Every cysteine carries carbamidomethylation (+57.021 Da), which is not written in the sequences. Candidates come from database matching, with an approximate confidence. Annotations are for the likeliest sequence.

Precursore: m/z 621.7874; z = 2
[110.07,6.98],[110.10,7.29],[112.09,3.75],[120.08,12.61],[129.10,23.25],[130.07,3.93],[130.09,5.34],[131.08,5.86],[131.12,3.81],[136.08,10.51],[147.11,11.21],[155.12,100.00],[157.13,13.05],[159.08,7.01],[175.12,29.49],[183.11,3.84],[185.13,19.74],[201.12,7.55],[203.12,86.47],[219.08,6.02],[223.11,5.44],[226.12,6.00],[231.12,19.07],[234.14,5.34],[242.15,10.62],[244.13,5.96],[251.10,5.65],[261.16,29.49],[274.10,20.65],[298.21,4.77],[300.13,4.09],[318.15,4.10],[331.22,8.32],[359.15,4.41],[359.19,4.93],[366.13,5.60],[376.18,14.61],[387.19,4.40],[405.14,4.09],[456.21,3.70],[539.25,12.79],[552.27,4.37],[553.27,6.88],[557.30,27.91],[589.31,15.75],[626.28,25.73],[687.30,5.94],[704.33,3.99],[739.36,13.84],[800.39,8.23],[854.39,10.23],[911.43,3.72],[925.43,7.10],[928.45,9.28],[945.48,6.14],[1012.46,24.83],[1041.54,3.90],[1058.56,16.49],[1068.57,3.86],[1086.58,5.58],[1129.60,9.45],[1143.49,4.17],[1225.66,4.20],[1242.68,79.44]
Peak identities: 147.11 = y1, 261.16 = y2, 376.18 = y3, 539.25 = y4, 626.28 = y5, 739.36 = y6, 854.39 = y7, 925.43 = y8, 1012.46 = y9, 1143.49 = y10, 231.12 = b2, 318.15 = b3, 704.33 = b7, 129.10 = y1-H2O, 130.09 = y1-NH3, 244.13 = y2-NH3, 359.15 = y3-NH3, 300.13 = b3-H2O, 203.12 = a2, 274.10 = SAD internal, 366.13 = SYD internal, 387.19 = SADI internal, 405.14 = MSAD internal, 136.08 = Imm-Y
Peptide matches: {"VMSADISYDNK": 0.99}
Mass error: +0.4 ppm
Explained intensity: 42%
Backbone bonds with an ion: 10 of 10
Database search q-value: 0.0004
Order not fixed by the main ion series: none

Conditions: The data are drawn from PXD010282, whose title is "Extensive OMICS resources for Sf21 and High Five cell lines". Organisms in this study: Spodoptera frugiperda and Trichoplusia ni. Recorded for this sample: strain: Sf21; material: cells; extract: tryptic peptides, high pH reversed-phase prefractionated; method: MaxQuant Andromeda peak list, HCD FTMS. Protease: trypsin. Multiply charged fragments may be listed at their singly charged m/z, since the data were charge-deconvoluted.